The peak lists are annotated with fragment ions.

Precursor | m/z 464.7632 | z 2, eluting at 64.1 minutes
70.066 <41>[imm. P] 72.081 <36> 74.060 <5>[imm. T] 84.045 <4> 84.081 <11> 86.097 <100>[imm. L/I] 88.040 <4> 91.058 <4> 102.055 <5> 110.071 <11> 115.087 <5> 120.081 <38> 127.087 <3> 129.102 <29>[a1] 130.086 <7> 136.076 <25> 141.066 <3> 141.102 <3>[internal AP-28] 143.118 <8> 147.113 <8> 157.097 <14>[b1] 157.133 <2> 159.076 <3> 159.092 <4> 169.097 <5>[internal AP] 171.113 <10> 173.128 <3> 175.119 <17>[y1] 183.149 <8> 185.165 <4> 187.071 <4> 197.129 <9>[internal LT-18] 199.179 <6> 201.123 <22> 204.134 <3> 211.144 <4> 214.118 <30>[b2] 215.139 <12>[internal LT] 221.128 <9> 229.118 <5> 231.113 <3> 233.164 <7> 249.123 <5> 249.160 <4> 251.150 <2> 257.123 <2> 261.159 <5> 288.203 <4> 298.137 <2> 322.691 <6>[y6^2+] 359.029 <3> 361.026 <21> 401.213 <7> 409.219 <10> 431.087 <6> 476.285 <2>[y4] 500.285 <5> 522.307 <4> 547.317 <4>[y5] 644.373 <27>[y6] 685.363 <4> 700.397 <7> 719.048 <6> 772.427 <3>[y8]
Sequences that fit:
* [Carbamyl]-LGAPALTSR (0.85)
PTMs: carbamylation on the N-terminus | Elemental formula: C39H69N13O13 | Calculated monoisotopic mass: 927.5138 Da | Intensity explained: 46% | Bonds covered: 6 of 8 | Protein match: Serine hydroxymethyltransferase, mitochondrial (SHMT2, P34897) | Protein positions: 426-434 | Taxon: Homo sapiens | Order not fixed by the main ion series: L6-S8

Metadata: In terms of species, the sample is from Homo sapiens. Sample conditions: strain: SH-SY5Y; material: cell lysate tryptic digest (pooled, untreated cells); treatment: tyrosinase conversion; dose: tyrosinase:peptide 1:1. For digestion, trypsin was used. The data come from Q Exactive.